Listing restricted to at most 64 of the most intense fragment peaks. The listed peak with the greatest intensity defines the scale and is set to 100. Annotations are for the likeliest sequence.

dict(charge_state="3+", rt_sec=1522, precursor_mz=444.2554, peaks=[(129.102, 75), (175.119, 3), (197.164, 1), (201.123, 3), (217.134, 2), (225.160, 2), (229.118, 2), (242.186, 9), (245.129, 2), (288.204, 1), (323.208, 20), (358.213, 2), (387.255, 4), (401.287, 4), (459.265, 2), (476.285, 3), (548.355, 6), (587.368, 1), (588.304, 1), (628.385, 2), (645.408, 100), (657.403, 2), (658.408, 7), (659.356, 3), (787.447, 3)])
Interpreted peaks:
175.119,y1
288.204,y2
459.265,y4
588.304,y5
659.356,y6
476.285,b4
Assignment: KFSIPVAENGIR (prob. 0.90)
PTMs: none
Molecular formula: C60H99N17O17
Explained intensity: 5%
Bonds covered: 6 of 11
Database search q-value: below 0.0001
Species: Akkermansia muciniphila

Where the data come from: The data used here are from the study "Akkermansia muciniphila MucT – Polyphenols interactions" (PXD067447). Organism: Akkermansia muciniphila ATCC BAA-835. Conditions of this sample: strain: MucT (ATCC BAA-835); material: cells; medium: basal medium; treatment: vehicle control; time: 12 h. Protease: trypsin. Acquisition: HCD on Orbitrap Exploris 480.